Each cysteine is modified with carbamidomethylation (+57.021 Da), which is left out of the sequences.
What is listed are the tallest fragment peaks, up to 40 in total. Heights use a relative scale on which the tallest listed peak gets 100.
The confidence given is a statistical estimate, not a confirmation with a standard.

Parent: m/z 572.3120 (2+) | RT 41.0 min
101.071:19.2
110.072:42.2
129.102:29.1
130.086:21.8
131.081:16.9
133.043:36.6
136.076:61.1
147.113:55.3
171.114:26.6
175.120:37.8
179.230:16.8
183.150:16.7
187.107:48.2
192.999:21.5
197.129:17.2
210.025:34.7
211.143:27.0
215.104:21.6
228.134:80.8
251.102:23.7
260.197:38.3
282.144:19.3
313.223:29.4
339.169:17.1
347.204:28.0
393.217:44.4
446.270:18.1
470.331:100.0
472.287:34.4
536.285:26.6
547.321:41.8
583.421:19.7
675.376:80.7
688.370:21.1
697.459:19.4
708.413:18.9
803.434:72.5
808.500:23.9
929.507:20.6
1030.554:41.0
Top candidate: TGCQNIPIIK (confidence 99%)
Intensity explained: 28%
Bonds covered: 5 of 9
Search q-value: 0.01
Measured neutral mass: 1142.609 Da
Annotation: y1 +K at 147.113 | y2 +I at 260.197 | y4 +PI at 470.331 | y5 +I at 583.421 | y6 +N at 697.459 | y1-H2O at 129.102 | y1-NH3 at 130.086 | y7-NH3 at 808.500 | a2 at 131.081 | Q immonium at 101.071 | C(cam) immonium at 133.043

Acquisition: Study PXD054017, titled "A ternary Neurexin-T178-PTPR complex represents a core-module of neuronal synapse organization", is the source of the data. The study covers Mus musculus and Rattus norvegicus. Cleaved with trypsin.